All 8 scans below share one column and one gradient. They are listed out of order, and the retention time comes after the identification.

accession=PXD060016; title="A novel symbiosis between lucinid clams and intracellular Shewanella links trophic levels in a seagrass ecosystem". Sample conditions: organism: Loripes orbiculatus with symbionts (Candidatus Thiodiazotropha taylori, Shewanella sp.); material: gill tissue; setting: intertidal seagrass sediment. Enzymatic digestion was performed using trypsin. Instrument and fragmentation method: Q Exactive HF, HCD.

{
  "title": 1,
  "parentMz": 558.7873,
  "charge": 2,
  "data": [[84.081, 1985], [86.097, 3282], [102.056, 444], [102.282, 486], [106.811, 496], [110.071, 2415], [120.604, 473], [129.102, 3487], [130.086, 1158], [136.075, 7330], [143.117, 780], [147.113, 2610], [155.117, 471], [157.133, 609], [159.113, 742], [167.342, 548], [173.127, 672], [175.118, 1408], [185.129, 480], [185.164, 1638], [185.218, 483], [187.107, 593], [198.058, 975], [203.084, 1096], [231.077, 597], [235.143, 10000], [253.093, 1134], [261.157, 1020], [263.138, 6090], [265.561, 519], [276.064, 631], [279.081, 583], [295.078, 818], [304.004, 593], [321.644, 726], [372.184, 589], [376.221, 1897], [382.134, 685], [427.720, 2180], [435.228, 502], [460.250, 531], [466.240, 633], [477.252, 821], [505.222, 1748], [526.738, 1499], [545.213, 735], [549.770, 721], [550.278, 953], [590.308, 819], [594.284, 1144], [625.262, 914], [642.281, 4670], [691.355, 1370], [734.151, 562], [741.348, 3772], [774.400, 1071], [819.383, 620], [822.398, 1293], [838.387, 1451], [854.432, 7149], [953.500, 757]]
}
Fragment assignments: immonium K-NH3 (84.081); immonium L/I (86.097); immonium E (102.056); immonium H (110.071); y1-H2O (129.102); y1-NH3 (130.086); immonium Y (136.075); y1 (147.113); a2 (235.143); int(HD) (253.093); y2 (261.157); b2 (263.138); y5++ (321.644); y3-H2O (372.184); b3 (376.221); int(HDE) (382.134); y7++ (427.720); y8++ (477.252); y4 (505.222); y5 (642.281); y6 (741.348); y7 (854.432); y8 (953.500)
Sequence: YVLVHDENK
Reliability: 99%
Not ruled out: -
RT: 42.1 min

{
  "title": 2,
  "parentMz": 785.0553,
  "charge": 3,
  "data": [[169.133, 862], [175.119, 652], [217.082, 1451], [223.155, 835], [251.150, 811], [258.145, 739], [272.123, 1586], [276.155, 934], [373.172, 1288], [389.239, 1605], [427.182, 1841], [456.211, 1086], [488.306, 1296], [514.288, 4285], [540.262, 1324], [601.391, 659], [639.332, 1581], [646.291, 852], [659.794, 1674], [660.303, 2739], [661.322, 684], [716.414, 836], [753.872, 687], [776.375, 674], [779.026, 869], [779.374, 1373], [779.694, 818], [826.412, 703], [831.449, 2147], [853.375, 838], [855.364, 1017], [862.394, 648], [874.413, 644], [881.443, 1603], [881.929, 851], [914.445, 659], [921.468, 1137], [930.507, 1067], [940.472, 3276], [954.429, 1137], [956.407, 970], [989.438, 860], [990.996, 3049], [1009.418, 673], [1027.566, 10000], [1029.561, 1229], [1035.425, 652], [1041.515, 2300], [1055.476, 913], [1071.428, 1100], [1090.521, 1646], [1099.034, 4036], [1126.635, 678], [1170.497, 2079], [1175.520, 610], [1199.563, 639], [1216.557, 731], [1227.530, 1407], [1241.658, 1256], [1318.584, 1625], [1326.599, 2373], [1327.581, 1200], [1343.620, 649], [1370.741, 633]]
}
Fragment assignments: int(DT) (217.082); y2-H2O (258.145); b3 (272.123); y2 (276.155); b4 (373.172); y3 (389.239); int(PVDD) (427.182); b5-H2O (456.211); y4 (488.306); y9++ (514.288); int(PVDDI) (540.262); y5 (601.391); int(PVDDIV) (639.332); y6 (716.414); parent-NH3+++ (779.374); y7 (831.449); y16-NH3++ (881.443); y8 (930.507); y17++ (940.472); y18++ (990.996); y9 (1027.566); y19++ (1041.515); y20-NH3++ (1090.521); y20++ (1099.034); y10 (1126.635); b12 (1227.530); y11 (1241.658); b13 (1326.599)
Sequence: GVDTTTQSGHQDVPVDDIVIEK
Reliability: 99%
Not ruled out: -
RT: 71.3 min

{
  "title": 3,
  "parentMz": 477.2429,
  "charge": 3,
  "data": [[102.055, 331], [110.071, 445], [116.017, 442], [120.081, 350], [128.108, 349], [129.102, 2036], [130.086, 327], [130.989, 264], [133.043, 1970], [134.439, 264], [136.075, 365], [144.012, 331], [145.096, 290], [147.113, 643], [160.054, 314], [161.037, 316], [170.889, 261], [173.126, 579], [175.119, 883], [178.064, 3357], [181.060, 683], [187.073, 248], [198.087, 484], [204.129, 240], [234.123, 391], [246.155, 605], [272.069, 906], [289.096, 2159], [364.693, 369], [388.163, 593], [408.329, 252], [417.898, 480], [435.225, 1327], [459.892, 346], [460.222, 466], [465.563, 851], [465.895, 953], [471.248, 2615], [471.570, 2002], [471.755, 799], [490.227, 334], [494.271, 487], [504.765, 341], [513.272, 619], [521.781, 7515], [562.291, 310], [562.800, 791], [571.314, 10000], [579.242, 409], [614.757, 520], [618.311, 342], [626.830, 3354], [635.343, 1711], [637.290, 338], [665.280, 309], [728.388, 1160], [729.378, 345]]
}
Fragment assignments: immonium H (110.071); a1 (133.043); immonium Y (136.075); y1 (175.119); b2-NH3 (272.069); b2 (289.096); y6++ (364.693); b3 (388.163); parent-NH3+++ (471.570); y4 (494.271); y9-NH3++ (513.272); y9++ (521.781); y10-NH3++ (562.800); y10++ (571.314); y11-NH3++ (626.830); y11++ (635.343); y6 (728.388)
Sequence: C(cam)QVTGRPHGVYR
Reliability: 99%
Not ruled out: -
RT: 37.5 min

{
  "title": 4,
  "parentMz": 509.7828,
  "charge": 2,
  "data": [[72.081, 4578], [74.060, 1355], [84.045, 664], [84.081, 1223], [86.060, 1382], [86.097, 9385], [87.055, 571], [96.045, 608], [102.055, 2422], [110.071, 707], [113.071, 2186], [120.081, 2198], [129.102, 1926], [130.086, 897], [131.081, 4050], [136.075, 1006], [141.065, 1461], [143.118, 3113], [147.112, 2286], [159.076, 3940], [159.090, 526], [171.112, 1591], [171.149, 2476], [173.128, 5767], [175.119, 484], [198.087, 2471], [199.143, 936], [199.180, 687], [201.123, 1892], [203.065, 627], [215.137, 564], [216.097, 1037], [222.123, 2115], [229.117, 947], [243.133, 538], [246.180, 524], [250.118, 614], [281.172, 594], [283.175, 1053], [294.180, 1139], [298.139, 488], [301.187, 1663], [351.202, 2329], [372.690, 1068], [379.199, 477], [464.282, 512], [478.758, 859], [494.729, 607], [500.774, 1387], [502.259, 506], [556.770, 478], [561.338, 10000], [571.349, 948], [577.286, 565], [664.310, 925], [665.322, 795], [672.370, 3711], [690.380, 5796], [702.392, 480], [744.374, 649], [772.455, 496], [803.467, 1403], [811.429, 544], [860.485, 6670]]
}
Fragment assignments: immonium T (74.060); immonium E-H2O (84.045); immonium K-NH3 (84.081); immonium L/I (86.097); immonium E (102.055); immonium F (120.081); y1-H2O (129.102); y1-NH3 (130.086); a2 (131.081); b2-H2O (141.065); int(GI-CO) (143.118); y1 (147.112); b2 (159.076); int(GI) (171.112); b3-H2O (198.087); int(IE-CO) (215.137); b3 (216.097); int(IE) (243.133); y5++ (281.172); y2 (294.180); y3 (351.202); y4 (464.282); parent-H2O++ (500.774); y5 (561.338); y6-H2O (672.370); y6 (690.380); y7 (803.467); y8 (860.485)
Sequence: GTGIEPLGFK
Reliability: 99%
Not ruled out: -
RT: 73.5 min

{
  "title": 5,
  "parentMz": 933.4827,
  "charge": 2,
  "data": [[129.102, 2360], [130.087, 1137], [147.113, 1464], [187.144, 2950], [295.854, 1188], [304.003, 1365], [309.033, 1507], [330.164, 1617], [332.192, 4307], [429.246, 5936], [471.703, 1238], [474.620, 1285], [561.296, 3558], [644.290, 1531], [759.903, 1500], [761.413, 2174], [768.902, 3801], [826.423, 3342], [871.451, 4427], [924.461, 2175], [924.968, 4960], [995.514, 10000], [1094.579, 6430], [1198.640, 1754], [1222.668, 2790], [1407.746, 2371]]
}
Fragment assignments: y1-H2O (129.102); y1-NH3 (130.087); y1 (147.113); a2 (187.144); b3 (330.164); y3 (332.192); y5 (561.296); b6 (644.290); y14-H2O++ (759.903); y7 (761.413); y14++ (768.902); y15++ (826.423); b8 (871.451); parent-NH3++ (924.968); y9 (995.514); y10 (1094.579); y11 (1222.668); y13 (1407.746)
Sequence: TLDEGQKVSFTVTQGQK
Reliability: 99%
Not ruled out: -
RT: 58.7 min

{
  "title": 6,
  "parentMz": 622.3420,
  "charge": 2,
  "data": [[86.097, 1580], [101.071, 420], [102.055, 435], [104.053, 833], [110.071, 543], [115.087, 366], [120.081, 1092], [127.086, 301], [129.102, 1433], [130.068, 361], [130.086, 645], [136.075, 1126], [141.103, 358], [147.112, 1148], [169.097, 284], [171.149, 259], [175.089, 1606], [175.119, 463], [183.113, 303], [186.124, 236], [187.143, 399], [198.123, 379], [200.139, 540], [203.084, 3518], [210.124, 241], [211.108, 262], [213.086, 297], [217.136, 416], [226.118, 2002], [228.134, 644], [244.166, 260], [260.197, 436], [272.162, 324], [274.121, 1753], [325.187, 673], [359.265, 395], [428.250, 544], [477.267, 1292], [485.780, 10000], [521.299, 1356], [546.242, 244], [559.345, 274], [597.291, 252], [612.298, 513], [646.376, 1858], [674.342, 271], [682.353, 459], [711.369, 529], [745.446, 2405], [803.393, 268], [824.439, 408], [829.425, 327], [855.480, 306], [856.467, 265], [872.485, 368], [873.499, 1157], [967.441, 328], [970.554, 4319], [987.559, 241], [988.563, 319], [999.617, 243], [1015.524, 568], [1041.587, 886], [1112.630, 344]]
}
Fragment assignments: immonium L/I (86.097); immonium Q (101.071); immonium E (102.055); immonium M (104.053); y1-H2O (129.102); y1-NH3 (130.086); int(AP-CO) (141.103); y1 (147.112); int(AP) (169.097); a2 (175.089); int(PQ-CO) (198.123); int(QV-CO) (200.139); b2 (203.084); int(PQ) (226.118); int(QV) (228.134); y2 (260.197); b3 (274.121); int(PQV) (325.187); y3 (359.265); y8-H2O++ (428.250); y9-NH3++ (477.267); y9++ (485.780); y10++ (521.299); y5 (559.345); int(PQVSAE) (612.298); y6 (646.376); y7 (745.446); y8-NH3 (856.467); y8 (873.499); y9 (970.554); y10 (1041.587); y11 (1112.630)
Sequence: MAAPQVSAEVLK
Reliability: 99%
Not ruled out: -
RT: 70.7 min

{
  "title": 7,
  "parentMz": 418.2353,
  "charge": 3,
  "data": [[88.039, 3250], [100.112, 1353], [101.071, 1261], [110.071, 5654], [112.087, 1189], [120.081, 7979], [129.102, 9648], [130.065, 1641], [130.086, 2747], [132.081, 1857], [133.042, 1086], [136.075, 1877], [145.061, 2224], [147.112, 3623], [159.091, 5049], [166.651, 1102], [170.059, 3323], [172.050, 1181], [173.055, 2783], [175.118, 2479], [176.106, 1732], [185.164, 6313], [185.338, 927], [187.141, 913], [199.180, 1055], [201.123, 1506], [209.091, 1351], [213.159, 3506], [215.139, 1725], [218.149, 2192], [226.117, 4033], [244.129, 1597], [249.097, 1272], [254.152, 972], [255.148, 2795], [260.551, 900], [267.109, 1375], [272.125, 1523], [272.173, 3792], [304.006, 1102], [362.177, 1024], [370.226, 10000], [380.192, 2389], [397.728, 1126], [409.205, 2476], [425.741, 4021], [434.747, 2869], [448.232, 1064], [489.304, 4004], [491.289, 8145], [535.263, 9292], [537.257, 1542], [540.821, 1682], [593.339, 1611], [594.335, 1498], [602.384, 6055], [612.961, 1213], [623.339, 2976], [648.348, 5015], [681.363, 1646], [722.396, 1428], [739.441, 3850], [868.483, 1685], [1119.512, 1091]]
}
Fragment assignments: a1 (88.039); immonium H (110.071); y1-H2O (129.102); y1-NH3 (130.086); a2 (145.061); y1 (147.112); b2 (173.055); y2-NH3 (201.123); y2 (218.149); a3 (244.129); b3 (272.125); y7++ (370.226); int(IEH) (380.192); y8-H2O++ (425.741); y8++ (434.747); y5 (489.304); y9++ (491.289); y10++ (540.821); y6 (602.384); y7 (739.441); y8 (868.483)
Sequence: DGVIEHLGTIAK
Reliability: 99%
Not ruled out: -
RT: 70.3 min

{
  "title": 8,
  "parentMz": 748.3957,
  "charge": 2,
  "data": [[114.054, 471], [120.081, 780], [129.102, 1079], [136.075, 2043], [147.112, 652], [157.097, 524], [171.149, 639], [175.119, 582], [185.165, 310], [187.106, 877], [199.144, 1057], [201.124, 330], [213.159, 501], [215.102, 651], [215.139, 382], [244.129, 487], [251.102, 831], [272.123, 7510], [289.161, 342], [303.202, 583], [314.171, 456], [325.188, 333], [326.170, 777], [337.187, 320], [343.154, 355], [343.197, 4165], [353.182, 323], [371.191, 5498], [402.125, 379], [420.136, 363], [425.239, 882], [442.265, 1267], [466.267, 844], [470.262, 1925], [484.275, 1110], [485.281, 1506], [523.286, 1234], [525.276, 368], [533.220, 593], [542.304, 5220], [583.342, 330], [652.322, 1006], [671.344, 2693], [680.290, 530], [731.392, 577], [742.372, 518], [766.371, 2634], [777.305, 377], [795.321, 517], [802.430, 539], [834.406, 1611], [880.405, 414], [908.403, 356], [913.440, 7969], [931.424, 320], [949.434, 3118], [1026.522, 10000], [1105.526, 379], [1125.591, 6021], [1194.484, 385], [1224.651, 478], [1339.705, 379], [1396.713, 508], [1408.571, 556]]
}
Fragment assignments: immonium F (120.081); a2 (129.102); immonium Y (136.075); y1 (147.112); b2 (157.097); int(VV-CO) (171.149); int(VI-CO) (185.165); int(DV-CO) (187.106); int(VV) (199.144); int(VI) (213.159); int(DV) (215.102); a3 (244.129); b3 (272.123); y3 (303.202); int(DVV) (314.171); a4 (343.197); b4-H2O (353.182); b4 (371.191); a5 (442.265); y4 (466.267); b5 (470.262); y5 (523.286); b6 (583.342); y6 (652.322); y7 (766.371); y8 (913.440); y9 (1026.522); y10 (1125.591); y11 (1224.651); y13 (1396.713)
Sequence: VGDVVIFNEGYGVK
Reliability: 99%
Not ruled out: -
RT: 86.8 min